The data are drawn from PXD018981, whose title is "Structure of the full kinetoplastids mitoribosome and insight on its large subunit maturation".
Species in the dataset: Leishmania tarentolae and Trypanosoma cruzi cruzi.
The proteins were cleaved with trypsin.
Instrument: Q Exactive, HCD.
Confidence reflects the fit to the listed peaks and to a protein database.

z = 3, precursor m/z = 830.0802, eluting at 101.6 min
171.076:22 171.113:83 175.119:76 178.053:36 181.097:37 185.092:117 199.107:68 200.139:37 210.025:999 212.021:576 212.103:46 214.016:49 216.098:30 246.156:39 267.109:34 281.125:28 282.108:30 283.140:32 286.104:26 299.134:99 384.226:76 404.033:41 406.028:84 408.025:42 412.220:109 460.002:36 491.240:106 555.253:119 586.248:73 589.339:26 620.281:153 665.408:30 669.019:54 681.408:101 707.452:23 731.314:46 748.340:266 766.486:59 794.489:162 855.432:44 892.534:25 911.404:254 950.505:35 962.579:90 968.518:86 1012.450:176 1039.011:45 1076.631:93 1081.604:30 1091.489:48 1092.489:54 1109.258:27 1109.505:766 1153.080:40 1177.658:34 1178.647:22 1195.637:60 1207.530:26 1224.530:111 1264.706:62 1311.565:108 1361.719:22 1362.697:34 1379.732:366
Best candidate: SPNILRLPANTSDPTYQENMAR (0.99)
Modifications: none
Theoretical neutral mass: 2487.2176 Da
Error: +0.5 ppm
Share of listed intensity explained: 63%
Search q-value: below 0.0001
Taxon: Leishmania tarentolae
Precursor neutral mass: 2487.219 Da
Fragment ions: y1 +R = 175.119, y2 +A = 246.156, y4 +NM = 491.240, y5 +E = 620.281, y6 +Q = 748.340, y7 +Y = 911.404, y8 +T = 1012.450, y9 +P = 1109.505, y9++ = 555.253, y10 +D = 1224.530, y11 +S = 1311.565, y18++ = 1039.011, b2 +SP = 185.092, b3 +N = 299.134, b4 +I = 412.220, b6 +LR = 681.408, b7 +L = 794.489, b9 +PA = 962.579, b10 +N = 1076.631, b11 +T = 1177.658, b11++ = 589.339, b12 +S = 1264.706, b13 +D = 1379.732, y6-NH3 = 731.314, y9-H2O = 1091.489, y9-NH3 = 1092.489, b3-H2O = 281.125, b3-NH3 = 282.108, b13-H2O = 1361.719, b13-NH3 = 1362.697, a4 = 384.226, int. PT-CO = 171.113, int. PT-H2O = 181.097, int. PT = 199.107, int. PN = 212.103, int. NT = 216.098, int. PAN = 283.140, int. PANTSD = 586.248, int. PNILRL = 707.452